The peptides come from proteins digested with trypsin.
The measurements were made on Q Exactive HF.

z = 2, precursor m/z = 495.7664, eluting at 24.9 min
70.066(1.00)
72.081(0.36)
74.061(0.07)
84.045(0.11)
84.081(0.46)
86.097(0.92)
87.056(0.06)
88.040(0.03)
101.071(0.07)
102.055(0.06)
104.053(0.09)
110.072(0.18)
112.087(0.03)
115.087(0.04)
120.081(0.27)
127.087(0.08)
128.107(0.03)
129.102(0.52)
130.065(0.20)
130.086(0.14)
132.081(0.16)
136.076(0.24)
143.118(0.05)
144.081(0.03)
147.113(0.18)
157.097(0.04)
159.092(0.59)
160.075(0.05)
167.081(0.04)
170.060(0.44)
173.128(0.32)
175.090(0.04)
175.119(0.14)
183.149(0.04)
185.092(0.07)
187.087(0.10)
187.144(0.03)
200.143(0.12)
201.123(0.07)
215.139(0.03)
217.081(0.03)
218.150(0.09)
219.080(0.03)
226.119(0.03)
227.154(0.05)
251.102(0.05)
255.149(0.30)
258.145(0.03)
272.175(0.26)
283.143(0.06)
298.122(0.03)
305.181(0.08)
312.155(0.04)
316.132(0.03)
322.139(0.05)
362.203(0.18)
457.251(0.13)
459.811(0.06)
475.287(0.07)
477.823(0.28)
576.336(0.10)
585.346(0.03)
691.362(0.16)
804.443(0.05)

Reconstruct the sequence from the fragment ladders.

The precursor is at m/z 495.7664, its charge is 2+, and its neutral mass is 989.518 Da.

The y ladder begins at 19.018 (water plus a proton) and is read from the C-terminus:
y1 147.113: +128.095 = K
y2 218.150: +71.037 = A
y3 305.181: +87.031 = S
y4 362.203: +57.022 = G
y5 475.287: +113.084 = L/I
y6 576.336: +101.049 = T
y7 691.362: +115.026 = D
y8 804.443: +113.081 = L/I
Interval from the last y ion to the full peptide (MH+): 186.08 = W

We match the spectrum to WLDTIGSAK, calculated mass 989.518 Da. These steps cannot tell L from I.

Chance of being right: 0.99
Fragment ions: 74.061 [Imm-T] | 84.081 [Imm-K-17] | 86.097 [Imm-L/I] | 88.040 [Imm-D] | 129.102 [y1-18] | 130.086 [y1-17] | 147.113 [y1] | 159.092 [Imm-W] | 201.123 [y2-17] | 218.150 [y2] | 258.145 [IGS internal] | 272.175 [a2] | 305.181 [y3] | 362.203 [y4] | 475.287 [y5] | 576.336 [y6] | 691.362 [y7] | 804.443 [y8]